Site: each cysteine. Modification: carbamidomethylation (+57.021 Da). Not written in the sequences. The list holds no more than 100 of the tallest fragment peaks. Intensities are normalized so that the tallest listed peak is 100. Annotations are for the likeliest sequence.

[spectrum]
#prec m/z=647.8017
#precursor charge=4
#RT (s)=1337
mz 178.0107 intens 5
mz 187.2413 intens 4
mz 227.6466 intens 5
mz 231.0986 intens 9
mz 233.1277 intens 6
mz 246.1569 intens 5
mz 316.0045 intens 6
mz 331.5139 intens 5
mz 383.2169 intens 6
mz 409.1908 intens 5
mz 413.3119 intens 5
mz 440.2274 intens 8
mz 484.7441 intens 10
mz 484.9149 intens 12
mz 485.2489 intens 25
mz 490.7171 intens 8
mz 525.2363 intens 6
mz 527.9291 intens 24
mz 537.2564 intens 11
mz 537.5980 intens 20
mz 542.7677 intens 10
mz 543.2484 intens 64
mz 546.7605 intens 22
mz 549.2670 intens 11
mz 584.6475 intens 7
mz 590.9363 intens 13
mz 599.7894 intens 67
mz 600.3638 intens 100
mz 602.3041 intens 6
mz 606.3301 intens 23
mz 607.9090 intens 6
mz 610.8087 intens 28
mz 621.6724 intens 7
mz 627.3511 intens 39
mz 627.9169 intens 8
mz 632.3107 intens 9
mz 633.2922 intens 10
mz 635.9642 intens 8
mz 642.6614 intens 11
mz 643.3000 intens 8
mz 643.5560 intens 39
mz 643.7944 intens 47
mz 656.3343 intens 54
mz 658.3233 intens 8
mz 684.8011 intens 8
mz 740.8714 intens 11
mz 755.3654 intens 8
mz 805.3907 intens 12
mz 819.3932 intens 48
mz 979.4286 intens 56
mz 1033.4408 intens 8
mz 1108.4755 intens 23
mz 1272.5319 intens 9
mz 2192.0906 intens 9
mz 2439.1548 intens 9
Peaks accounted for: 246.1569 is y_2; 383.2169 is y_3; 543.2484 is y_4; 656.3343 is y_5; 819.3932 is y_6; 979.4286 is y_7; 1108.4755 is y_8; 684.8011 is y_10++; 546.7605 is b_9++; 610.8087 is b_10++; 740.8714 is b_12++; 805.3907 is b_13++; 537.2564 is b_13+++; 525.2363 is y_4-H2O; 602.3041 is b_10-NH3++; 643.3000 is prec-H2O++++; 643.5560 is prec-NH3++++
Proposed sequence: RHMRTHSGEKPYECYICHAR, 90%
Formula: C108H166N38O31S3; Monoisotopic mass: 2587.1743 Da; Share of listed intensity explained: 41%; Source protein: Transcriptional repressor CTCF (CTCF, P49711); Location: 396-415; Residues the ladder does not order: R1-E9, P11-Y12, A19-R20

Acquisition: organism=Homo sapiens. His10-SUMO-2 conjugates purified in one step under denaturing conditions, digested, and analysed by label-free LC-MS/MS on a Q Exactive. Sample conditions: strain: U2OS; treatment: hydroxyurea; time: 24 h; extract: His10-SUMO-2 conjugate purification (denaturing). The sample was digested using trypsin. Fragmentation = HCD.